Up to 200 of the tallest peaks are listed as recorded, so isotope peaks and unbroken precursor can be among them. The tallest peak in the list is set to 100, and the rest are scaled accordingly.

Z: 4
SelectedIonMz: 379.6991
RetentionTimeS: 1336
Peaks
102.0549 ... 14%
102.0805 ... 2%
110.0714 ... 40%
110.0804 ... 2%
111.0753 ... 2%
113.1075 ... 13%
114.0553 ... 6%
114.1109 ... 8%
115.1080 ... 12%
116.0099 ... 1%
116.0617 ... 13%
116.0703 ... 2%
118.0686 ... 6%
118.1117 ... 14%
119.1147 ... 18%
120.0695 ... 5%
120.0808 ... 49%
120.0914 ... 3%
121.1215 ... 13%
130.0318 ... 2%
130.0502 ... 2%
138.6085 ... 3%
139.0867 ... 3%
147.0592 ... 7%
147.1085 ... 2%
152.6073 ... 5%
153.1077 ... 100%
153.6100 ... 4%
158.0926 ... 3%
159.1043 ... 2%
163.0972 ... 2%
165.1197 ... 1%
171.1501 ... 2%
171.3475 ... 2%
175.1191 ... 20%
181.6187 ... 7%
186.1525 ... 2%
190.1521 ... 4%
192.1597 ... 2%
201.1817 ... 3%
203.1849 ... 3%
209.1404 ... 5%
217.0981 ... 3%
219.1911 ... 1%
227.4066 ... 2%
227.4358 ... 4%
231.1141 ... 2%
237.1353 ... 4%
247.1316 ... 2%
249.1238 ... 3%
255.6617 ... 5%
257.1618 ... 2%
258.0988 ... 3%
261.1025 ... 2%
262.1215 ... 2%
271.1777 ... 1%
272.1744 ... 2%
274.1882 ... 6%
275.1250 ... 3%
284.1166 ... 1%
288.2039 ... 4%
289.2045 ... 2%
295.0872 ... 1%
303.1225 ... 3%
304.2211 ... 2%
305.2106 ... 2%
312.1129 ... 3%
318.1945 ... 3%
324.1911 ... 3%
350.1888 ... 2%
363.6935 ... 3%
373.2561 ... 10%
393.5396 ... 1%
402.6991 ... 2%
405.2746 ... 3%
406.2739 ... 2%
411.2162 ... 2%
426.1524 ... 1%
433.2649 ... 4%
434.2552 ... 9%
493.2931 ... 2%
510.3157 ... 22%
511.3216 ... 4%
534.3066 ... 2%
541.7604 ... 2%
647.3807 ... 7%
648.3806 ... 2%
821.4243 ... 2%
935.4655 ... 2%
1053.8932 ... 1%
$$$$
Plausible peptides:
  [iTRAQ8plex]-EFNC[Propionamide]HHVVR | strong
Chemical formula: C59[13C]7H102N21[15N]O17S | Calculated monoisotopic mass: 1514.7719 Da | Precursor error: -3.0 ppm | Intensity explained: 42% | Backbone bonds with an ion: 8 of 8 | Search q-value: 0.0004
Peaks accounted for:
ion	m/z
immonium H	110.0714
y4	510.3157
y1	175.1191
reporter ion	119.1147
reporter ion	118.1117
immonium E	102.0549
reporter ion	113.1075
reporter ion	121.1215
reporter ion	115.1080
y3	373.2561
b1	434.2552
reporter ion	114.1109
y5	647.3807
y2	274.1882
y4(2+)	255.6617
y4 isotope	511.3216
y5(2+)	324.1911
y1-NH3	158.0926
y2-NH3	257.1618
y6	821.4243
y6-NH3(2+)	402.6991
immonium H isotope	111.0753
y7	935.4655
y6(2+)	411.2162
whole tag	305.2106
y4-NH3	493.2931
y5 isotope	648.3806

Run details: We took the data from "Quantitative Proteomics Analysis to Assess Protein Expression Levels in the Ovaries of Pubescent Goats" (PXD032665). This one is from Capra hircus. Recorded for this sample: strain: Anhui white goat; material: ovary; itraq mix: prepubertal and pubertal ovaries. The peptides come from proteins digested with trypsin. Analysis was carried out on Q Exactive HF.